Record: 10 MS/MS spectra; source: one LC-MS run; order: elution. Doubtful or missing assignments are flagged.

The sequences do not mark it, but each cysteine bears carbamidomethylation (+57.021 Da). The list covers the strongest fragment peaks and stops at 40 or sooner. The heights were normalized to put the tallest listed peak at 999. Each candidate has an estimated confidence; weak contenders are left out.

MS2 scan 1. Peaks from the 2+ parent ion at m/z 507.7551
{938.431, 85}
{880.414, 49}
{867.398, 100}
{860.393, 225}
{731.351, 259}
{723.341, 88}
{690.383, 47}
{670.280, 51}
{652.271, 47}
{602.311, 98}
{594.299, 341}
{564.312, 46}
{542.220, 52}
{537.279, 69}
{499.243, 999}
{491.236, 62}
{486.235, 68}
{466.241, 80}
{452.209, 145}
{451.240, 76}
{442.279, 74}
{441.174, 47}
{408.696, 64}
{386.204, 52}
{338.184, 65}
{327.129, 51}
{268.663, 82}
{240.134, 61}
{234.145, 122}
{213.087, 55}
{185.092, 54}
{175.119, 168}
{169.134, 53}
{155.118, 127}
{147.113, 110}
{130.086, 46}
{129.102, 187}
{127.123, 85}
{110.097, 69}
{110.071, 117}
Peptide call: (+26)-KEECPAVR (90%)
Intensity explained: 45%; Protein's organism: Mus musculus
Fragment annotation:
mz,ion
175.119,y1
442.279,y4
602.311,y5
731.351,y6
860.393,y7
155.118,b1
652.271,b5-18
127.123,a1
499.243,parent-17^2

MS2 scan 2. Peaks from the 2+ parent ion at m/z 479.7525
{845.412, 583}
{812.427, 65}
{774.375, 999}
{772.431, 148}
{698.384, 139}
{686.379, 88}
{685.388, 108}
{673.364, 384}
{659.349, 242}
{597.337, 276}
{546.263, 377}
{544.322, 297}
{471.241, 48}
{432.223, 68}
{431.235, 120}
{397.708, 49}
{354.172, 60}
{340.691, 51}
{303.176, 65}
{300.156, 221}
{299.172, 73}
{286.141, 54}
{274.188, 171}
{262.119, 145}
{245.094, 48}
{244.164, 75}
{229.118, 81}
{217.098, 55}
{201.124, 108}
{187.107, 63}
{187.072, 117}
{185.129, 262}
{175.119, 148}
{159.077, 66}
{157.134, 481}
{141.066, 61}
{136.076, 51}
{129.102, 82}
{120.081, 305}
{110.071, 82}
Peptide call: LADINQER (99%)
Elemental formula: C39H67N13O15; Intensity explained: 55%; Protein's organism: Mus musculus
Fragment annotation:
mz,ion
175.119,y1
432.223,y3
546.263,y4
659.349,y5
774.375,y6
845.412,y7
185.129,b2
300.156,b3
157.134,a2
471.241,parent-17^2
159.077,internal AD-28
187.072,internal AD
201.124,internal DI-28
229.118,internal DI

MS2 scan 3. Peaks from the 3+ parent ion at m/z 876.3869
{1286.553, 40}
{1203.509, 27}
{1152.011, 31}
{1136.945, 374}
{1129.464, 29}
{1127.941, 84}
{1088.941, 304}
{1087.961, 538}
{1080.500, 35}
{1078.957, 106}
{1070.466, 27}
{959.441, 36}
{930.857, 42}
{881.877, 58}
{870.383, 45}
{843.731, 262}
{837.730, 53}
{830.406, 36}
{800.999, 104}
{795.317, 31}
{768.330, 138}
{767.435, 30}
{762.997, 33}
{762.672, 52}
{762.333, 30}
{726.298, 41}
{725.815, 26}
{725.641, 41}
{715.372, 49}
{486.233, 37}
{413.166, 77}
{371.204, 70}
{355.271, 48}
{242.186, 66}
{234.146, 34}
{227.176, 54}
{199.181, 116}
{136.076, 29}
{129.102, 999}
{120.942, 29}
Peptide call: LLKPGEEPS(ph)EYTDEEDTKDHSK (65%); alternatively LLKPGEEPSEYT(ph)DEEDTKDHSK (25%)
Protein's organism: Mus musculus
Fragment annotation (first sequence):
mz,ion
234.146,y2
371.204,y3
486.233,y4
715.372,y6
830.406,y7
959.441,y8
1203.509,y10
930.857,y15^2
1136.945,y19^2
800.999,y20^3
227.176,b2
355.271,b3
767.435,b7
129.102,y1-18
1070.466,y9-18
1286.553,y11-18
725.815,y12-17^2
881.877,y15-98^2
1087.961,y19-98^2
1127.941,y19-18^2
1152.011,y20-98^2
199.181,a2
843.731,parent-98^3
870.383,parent-18^3
242.186,internal LK
413.166,internal PGEE
136.076,imm(Y)

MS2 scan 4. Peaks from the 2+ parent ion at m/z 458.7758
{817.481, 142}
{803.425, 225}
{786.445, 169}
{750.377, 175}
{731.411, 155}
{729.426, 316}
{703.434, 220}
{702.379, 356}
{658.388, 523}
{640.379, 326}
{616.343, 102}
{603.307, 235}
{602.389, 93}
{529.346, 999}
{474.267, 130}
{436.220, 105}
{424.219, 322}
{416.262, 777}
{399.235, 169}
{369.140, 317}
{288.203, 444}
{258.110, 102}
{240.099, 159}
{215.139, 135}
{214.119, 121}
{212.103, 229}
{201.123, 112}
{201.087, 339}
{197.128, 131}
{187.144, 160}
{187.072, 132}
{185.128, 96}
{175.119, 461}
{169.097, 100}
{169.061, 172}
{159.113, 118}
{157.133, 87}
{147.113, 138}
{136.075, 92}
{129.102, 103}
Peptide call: VNTTLQIK (80%); alternatively something unlisted (20%)
Fragment annotation:
mz,ion
147.113,y1
602.389,y5
703.434,y6
817.481,y7
214.119,b2
129.102,y1-18

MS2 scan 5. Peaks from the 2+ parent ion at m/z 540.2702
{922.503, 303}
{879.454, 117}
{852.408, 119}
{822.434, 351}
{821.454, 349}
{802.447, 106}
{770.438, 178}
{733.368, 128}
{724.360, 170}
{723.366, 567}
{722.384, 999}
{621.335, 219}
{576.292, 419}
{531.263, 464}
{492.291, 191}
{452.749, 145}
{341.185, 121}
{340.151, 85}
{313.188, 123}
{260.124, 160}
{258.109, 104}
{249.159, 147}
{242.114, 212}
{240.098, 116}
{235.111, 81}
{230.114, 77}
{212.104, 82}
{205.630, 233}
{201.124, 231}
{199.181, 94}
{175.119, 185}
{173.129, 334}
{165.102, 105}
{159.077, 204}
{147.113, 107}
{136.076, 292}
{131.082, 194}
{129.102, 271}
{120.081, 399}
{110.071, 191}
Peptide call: QEVFGCAIR (99%)
Elemental formula: C46H74N14O14S; Intensity explained: 31%; Protein's organism: Mus musculus
Fragment annotation:
mz,ion
175.119,y1
576.292,y5
723.366,y6
822.434,y7
258.109,b2
240.098,b2-18
340.151,b3-17
230.114,a2
531.263,parent-18^2
120.081,imm(F)

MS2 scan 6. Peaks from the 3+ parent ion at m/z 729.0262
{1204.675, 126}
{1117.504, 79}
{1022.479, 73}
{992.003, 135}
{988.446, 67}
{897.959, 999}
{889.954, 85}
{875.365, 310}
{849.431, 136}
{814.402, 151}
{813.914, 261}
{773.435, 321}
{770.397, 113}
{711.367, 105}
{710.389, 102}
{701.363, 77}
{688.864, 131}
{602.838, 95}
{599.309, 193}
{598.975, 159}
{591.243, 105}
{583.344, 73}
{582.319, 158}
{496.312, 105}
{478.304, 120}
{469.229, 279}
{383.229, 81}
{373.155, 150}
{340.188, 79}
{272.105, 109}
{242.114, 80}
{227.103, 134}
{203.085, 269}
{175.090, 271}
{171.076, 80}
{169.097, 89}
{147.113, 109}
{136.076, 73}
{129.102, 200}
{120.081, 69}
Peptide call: MASTPASYGN(deam)TTTKPMGLLSR (90%)
Elemental formula: C92H153N25O32S2; Intensity explained: 53%; Protein's organism: Mus musculus
Fragment annotation:
mz,ion
773.435,y7
1204.675,y11
602.838,y11^2
688.864,y13^2
770.397,y14^2
813.914,y15^2
849.431,y16^2
897.959,y17^2
992.003,y19^2
203.085,b2
272.105,b3-18
373.155,b4-18
175.090,a2
169.097,internal PA
591.243,internal PASYGN(deam)
136.076,imm(Y)

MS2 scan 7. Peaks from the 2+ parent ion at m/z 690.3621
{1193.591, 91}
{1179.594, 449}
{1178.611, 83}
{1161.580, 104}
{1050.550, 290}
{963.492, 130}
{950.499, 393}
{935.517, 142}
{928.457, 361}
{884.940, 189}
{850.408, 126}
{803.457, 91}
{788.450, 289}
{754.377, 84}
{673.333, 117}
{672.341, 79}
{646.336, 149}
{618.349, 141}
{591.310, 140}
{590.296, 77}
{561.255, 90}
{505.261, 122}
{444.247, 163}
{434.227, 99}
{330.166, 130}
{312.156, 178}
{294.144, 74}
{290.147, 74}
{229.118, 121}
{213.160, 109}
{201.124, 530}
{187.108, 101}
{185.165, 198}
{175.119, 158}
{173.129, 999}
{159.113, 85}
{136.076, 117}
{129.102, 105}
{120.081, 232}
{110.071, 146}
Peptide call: TVEN(deam)FVALATGEK (90%)
Elemental formula: C61H98N14O22; Intensity explained: 54%; Protein's organism: Mus musculus
Fragment annotation:
mz,ion
434.227,y4
505.261,y5
618.349,y6
788.450,y8
935.517,y9
1050.550,y10
1179.594,y11
590.296,y11^2
201.124,b2
330.166,b3
129.102,y1-18
1161.580,y11-18
312.156,b3-18
173.129,a2
229.118,internal VE
120.081,imm(F)

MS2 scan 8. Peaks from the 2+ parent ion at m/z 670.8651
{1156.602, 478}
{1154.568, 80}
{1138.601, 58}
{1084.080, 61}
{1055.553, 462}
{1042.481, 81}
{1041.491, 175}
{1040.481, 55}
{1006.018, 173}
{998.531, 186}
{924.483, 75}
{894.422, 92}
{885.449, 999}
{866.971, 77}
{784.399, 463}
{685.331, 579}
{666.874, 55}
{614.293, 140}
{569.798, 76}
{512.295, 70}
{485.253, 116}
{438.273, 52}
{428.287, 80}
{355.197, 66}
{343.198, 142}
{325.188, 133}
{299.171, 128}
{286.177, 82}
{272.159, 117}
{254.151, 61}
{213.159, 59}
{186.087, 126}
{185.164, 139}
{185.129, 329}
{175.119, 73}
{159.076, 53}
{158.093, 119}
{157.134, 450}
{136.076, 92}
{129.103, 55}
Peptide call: ALTGLTVAEYFR (99%)
Elemental formula: C62H97N15O18; Intensity explained: 75%; Protein's organism: Mus musculus
Fragment annotation:
mz,ion
175.119,y1
485.253,y3
614.293,y4
685.331,y5
784.399,y6
885.449,y7
998.531,y8
1055.553,y9
1156.602,y10
185.129,b2
286.177,b3
343.198,b4
158.093,y1-17
569.798,y10-18^2
325.188,b4-18
438.273,b5-18
157.134,a2
159.076,internal TG
254.151,internal LTG-18
272.159,internal LTG
136.076,imm(Y)

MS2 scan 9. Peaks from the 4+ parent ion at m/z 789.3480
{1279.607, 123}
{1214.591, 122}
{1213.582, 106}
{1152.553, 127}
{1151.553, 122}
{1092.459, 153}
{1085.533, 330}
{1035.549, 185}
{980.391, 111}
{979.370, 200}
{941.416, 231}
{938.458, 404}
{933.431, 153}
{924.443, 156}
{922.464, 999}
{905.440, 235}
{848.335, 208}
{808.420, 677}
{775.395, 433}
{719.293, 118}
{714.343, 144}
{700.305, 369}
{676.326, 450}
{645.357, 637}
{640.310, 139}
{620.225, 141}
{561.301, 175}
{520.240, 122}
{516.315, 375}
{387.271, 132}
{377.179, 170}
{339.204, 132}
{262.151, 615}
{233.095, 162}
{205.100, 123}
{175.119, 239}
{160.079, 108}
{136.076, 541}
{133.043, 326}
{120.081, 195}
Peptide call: MTEEEVEMLVAGHEDSN(deam)GCINYEELVR (80%); alternatively something unlisted (20%)
Fragment annotation:
mz,ion
175.119,y1
387.271,y3
516.315,y4
645.357,y5
808.420,y6
922.464,y7
1035.549,y8
233.095,b2
620.225,b5
719.293,b6
848.335,b7
979.370,b8
1092.459,b9
905.440,y7-17
205.100,a2
520.240,internal INYE
133.043,imm(C(cam))
136.076,imm(Y)

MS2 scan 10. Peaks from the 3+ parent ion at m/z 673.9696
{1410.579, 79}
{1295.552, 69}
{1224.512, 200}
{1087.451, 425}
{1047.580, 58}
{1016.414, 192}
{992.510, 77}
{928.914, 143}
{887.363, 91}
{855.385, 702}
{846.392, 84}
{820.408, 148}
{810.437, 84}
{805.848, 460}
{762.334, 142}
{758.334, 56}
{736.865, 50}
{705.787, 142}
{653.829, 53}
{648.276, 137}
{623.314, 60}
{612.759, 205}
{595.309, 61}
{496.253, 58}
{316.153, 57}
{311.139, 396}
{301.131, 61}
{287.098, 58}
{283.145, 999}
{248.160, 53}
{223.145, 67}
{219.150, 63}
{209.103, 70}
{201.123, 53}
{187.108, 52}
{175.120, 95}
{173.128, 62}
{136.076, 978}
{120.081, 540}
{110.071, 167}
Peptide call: YFVSIDAHAEECFFER (99%)
Elemental formula: C92H126N22O28S; Intensity explained: 86%; Protein's organism: Mus musculus
Fragment annotation:
mz,ion
175.120,y1
758.334,y5
887.363,y6
1016.414,y7
1087.451,y8
1224.512,y9
612.759,y9^2
1295.552,y10
648.276,y10^2
1410.579,y11
705.787,y11^2
762.334,y12^2
805.848,y13^2
855.385,y14^2
928.914,y15^2
311.139,b2
283.145,a2
173.128,internal SI-28
187.108,internal VS
201.123,internal SI
209.103,internal AH
316.153,internal SID
110.071,imm(H)
120.081,imm(F)
136.076,imm(Y)

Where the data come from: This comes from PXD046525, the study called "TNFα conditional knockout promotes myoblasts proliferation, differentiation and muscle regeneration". The analysed material came from Mus musculus. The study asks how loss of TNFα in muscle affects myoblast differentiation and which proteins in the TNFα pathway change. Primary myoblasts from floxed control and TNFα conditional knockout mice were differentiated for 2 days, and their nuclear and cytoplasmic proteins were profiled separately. Conditions of this sample: material: primary myoblasts; genotype: floxed control (Tnf flox); time: 2 days differentiation; extract: cytoplasmic protein fraction. The digestion used trypsin. MS/MS on Orbitrap Exploris 480, fragmentation by HCD.